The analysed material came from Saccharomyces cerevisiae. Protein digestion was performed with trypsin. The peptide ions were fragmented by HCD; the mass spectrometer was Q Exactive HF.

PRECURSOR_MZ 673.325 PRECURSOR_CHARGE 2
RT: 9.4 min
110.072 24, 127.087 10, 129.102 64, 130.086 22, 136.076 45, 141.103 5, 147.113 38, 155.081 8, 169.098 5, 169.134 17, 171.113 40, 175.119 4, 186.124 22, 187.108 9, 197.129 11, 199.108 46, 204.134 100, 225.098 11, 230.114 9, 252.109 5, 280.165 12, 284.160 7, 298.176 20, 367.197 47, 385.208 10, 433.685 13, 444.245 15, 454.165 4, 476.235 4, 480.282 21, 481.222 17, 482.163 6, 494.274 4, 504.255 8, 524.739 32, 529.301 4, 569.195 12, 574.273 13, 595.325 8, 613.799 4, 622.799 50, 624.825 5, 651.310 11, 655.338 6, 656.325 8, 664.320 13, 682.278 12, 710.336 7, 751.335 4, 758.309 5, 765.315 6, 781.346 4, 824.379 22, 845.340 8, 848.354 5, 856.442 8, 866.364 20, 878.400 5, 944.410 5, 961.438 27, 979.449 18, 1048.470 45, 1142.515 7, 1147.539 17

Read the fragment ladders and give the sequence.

The precursor m/z of 673.325 at charge 2+ translates to a neutral mass of 1344.635 Da.

For the y series, read from the C-terminus and start from water plus a proton (19.018):
y1 147.113: +128.095 = K
y2 204.134: +57.021 = G
y3 367.197: +163.063 = Y
y4 480.282: +113.085 = L/I
y6 710.336: +230.054 = tentatively D + D
y7 824.379: +114.043 = N
y8 961.438: +137.059 = H
y9 1048.470: +87.032 = S
y10 1147.539: +99.069 = V
From the final y ion to the whole peptide (MH+): 198.10 = a gap that fits P + T (order open)

b ions read from the N-terminal end; the starting point is a proton (1.007):
b2 199.108: +198.101 = a gap that fits P + T (order open)
b3 298.176: +99.068 = V
b4 385.208: +87.032 = S
b ion 751.335: +366.127 = residues left unassigned
b ion 866.364: +115.029 = D
b ion 979.449: +113.085 = L/I
b ion 1142.515: +163.066 = Y
Last b -> MH+ - H2O (whole peptide): 185.12 = a gap that fits G + K (order open)

b 751.335 plus y 710.336 differs from the neutral mass plus two protons by 115.02 = D

What the steps support is <gap 198.101>VSHNDDLYGK; they leave the rest open. L = Leu or Ile.

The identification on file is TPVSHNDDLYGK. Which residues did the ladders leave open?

198.101: TP, 198.100 by calculation
Whole peptide: calculated 1344.631 Da, measured 1344.635.

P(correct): 99%
Explained peaks:
110.072 Imm-H
129.102 y1-H2O
130.086 y1-NH3
136.076 Imm-Y
147.113 y1
169.134 internal PV-CO
171.113 a2
186.124 y2-H2O
187.108 y2-NH3
197.129 internal PV
199.108 b2
204.134 y2
225.098 internal SH
252.109 internal HN
280.165 b3-H2O
284.160 internal PVS
298.176 b3
367.197 y3
385.208 b4
433.685 b8++
454.165 internal SHND
480.282 y4
481.222 y8++
482.163 internal HNDD
504.255 b5-H2O
524.739 y9++
574.273 y10++
613.799 y11-H2O++
622.799 y11++
664.320 precursor-H2O++
710.336 y6
751.335 b7
824.379 y7
848.354 b8-H2O
866.364 b8
944.410 y8-NH3
961.438 y8
979.449 b9
1048.470 y9
1142.515 b10
1147.539 y10